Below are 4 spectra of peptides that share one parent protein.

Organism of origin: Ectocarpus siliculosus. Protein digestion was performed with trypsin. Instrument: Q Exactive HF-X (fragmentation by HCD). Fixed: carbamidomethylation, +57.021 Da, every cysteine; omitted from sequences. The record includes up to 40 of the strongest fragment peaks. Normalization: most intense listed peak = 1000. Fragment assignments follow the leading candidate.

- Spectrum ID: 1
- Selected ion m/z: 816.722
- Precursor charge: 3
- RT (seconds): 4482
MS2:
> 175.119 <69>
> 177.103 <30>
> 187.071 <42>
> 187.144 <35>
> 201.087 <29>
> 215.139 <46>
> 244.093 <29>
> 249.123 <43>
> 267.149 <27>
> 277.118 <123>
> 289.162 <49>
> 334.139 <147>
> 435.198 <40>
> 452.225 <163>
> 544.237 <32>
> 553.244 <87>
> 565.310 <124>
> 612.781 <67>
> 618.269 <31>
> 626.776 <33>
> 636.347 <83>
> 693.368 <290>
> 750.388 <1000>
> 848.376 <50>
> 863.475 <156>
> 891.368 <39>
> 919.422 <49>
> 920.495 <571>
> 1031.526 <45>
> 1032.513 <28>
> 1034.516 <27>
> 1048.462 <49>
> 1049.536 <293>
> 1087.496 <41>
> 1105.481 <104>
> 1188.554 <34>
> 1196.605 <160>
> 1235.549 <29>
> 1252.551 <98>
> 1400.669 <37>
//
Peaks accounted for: y1 175.119 | EG internal 187.071 | a2 187.144 | EA internal 201.087 | b2 215.139 | NE internal 244.093 | FE-CO internal 249.123 | FE internal 277.118 | y2 289.162 | EGF internal 334.139 | y3-NH3 435.198 | y3 452.225 | b10-H2O++ 544.237 | b10++ 553.244 | y4 565.310 | b11-NH3++ 618.269 | b11++ 626.776 | y5 636.347 | y6 693.368 | y7 750.388 | b7 848.376 | y8 863.475 | b8 919.422 | y9 920.495 | y10-H2O 1031.526 | y10-NH3 1032.513 | b9 1048.462 | y10 1049.536 | b10 1105.481 | b11-CH4SO 1188.554 | y11 1196.605 | b11 1252.551
Proposed peptides: {"LTM(+15.99)KDNEAEGFFEGLGGAIYNR": "confident, 99%"}

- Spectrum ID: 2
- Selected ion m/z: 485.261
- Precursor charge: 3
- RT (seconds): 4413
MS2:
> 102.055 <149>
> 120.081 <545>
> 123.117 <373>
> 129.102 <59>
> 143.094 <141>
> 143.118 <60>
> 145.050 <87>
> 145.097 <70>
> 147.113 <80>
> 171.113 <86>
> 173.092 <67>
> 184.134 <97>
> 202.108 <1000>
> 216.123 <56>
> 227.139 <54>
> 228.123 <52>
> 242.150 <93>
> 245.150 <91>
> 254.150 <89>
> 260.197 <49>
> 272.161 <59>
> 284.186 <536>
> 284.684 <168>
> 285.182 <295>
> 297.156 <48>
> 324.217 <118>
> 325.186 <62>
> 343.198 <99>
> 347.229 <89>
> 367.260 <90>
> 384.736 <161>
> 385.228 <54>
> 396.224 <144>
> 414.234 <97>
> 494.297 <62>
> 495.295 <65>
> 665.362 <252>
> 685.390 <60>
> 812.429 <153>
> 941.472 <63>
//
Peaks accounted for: E immonium 102.055 | F immonium 120.081 | y1-H2O 129.102 | a2 145.097 | y1 147.113 | b2 173.092 | VAA internal 242.150 | b3-H2O 254.150 | y2 260.197 | b3 272.161 | b4-H2O 325.186 | b4 343.198 | y3 347.229 | b5-H2O 396.224 | b5 414.234 | y4 494.297 | b6-H2O 495.295 | y6 665.362 | y7 812.429 | y8 941.472
Proposed peptides: {"ATVAAVEFGNFSLK": "confident, 99%"}

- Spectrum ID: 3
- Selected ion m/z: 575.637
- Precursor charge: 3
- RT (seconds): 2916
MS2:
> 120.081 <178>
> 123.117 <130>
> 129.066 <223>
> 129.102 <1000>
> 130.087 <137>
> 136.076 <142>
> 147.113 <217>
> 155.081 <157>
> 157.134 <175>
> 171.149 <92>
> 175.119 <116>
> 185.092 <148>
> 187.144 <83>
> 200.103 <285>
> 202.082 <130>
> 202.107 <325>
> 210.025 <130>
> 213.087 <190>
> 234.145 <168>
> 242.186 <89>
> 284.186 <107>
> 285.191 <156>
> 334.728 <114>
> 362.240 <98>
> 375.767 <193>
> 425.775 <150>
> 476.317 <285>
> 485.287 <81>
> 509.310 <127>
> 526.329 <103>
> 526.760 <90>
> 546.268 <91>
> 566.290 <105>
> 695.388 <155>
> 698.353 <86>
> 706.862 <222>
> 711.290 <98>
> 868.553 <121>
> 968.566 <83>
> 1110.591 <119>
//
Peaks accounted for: F immonium 120.081 | b2 129.066 | y1-H2O 129.102 | y1-NH3 130.087 | y1 147.113 | b3 200.103 | GSG internal 202.082 | y2 234.145 | y3 362.240 | y4 509.310 | y5 695.388 | y13-NH3++ 698.353 | y13++ 706.862 | y10 1110.591
Proposed peptides: {"AGAISNTGSGTIWFKSK": "confident, 99%"}

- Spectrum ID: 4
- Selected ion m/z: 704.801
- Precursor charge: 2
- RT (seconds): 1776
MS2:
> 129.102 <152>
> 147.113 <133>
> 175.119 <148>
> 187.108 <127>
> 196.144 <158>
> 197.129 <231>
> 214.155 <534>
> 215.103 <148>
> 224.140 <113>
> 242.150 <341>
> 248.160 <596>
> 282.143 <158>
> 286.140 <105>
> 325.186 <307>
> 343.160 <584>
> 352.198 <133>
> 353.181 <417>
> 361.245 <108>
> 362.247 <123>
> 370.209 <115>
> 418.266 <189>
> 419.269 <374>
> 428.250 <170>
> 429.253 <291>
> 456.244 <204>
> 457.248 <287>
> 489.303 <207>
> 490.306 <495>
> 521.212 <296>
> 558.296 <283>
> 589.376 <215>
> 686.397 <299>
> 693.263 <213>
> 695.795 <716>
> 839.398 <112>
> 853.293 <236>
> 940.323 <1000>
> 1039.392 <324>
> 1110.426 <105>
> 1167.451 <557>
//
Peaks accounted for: y1 175.119 | VS internal 187.108 | a2 214.155 | b2-H2O 224.140 | b2 242.150 | b3-NH3 282.143 | b4-H2O 352.198 | b4-NH3 353.181 | b4 370.209 | y4 521.212 | y6 693.263 | precursor-H2O++ 695.795 | y7 853.293 | y8 940.323 | y9 1039.392 | y10 1110.426 | y11 1167.451
Proposed peptides: {"QLGAVSCGDGCER": "confident, 99%"}

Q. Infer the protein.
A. Asn/thr-rich large protein family protein (Esi_0024_0055, D8LJ44).

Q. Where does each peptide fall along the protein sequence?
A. ATVAAVEFGNFSLK (66-79), QLGAVSCGDGCER (130-142), AGAISNTGSGTIWFKSK (187-203), LTMKDNEAEGFFEGLGGAIYNR (204-225).

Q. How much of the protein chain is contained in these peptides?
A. Covered residues: 66/381 (17%).